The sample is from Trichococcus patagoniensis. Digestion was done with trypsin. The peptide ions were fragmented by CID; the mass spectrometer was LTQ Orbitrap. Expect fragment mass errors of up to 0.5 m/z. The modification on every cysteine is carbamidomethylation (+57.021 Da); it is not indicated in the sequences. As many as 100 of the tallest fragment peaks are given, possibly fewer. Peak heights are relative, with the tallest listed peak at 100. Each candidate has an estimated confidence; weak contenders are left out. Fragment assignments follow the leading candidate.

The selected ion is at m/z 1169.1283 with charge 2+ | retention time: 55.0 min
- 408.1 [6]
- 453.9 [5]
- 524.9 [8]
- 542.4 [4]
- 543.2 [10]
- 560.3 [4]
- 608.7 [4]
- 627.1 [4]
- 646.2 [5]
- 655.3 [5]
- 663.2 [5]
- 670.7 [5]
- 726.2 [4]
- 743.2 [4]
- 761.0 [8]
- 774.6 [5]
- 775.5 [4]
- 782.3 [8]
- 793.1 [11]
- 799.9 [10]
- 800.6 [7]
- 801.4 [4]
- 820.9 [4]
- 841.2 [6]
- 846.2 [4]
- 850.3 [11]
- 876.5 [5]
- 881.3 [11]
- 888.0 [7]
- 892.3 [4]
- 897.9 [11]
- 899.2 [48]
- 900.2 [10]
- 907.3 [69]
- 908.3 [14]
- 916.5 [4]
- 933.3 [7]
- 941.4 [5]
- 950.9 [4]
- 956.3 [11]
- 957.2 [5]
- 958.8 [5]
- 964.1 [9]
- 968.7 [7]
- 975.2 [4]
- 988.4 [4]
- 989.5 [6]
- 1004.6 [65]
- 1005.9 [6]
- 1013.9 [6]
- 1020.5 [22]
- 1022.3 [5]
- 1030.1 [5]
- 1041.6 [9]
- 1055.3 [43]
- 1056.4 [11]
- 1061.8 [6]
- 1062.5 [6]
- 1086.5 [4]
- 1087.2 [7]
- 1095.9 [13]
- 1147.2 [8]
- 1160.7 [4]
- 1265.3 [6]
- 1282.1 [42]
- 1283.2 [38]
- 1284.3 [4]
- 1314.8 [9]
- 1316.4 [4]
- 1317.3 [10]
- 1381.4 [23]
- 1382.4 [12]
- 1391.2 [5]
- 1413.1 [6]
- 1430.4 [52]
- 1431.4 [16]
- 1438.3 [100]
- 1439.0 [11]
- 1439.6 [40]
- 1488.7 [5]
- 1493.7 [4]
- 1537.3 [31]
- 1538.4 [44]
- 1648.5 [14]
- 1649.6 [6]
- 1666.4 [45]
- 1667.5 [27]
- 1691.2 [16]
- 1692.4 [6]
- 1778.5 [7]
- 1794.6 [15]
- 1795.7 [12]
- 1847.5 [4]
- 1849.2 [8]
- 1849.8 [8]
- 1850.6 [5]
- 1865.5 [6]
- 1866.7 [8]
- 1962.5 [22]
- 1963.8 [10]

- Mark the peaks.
  y6 646.2
y7 +F 793.1
y8 +G 850.3
y9 +G 907.3
y10 +I 1020.5
y13 +VDF 1381.4
y14 +G 1438.3
y16 +EV 1666.4
y17 +K 1794.6
y17^2 897.9
y18^2 +A 933.3
y19^2 +A 968.7
y20^2 +A 1004.6
y21^2 +D 1061.8
b6 543.2
b9 +KEV 899.2
b10 +G 956.3
b11 +V 1055.3
b13 +DF 1317.3
b14 +I 1430.4
b18 1778.5
b19 +A 1849.8
b20 +L 1962.5
b22^2 +VE 1095.9
y12-NH3 1265.3
y16-H2O 1648.5
b5-H2O 453.9
b6-H2O 524.9
b8-H2O 782.3
b9-H2O 881.3
b9 M+1 900.2
y9 M+1 908.3
b10 M+1 957.2
b11 M+1 1056.4
y13 M+1 1382.4
b14 M+1 1431.4
y16 M+1 1667.5
y17 M+1 1795.7

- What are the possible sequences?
  TLDAAAKEVGVDFIGGFSALVEK, probability 99%

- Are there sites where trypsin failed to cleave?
  1 missed: after K7.

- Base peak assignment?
  At m/z 1438.3: y14, corresponding to the last 14 residues (GVDFIGGFSALVEK), charge 1+.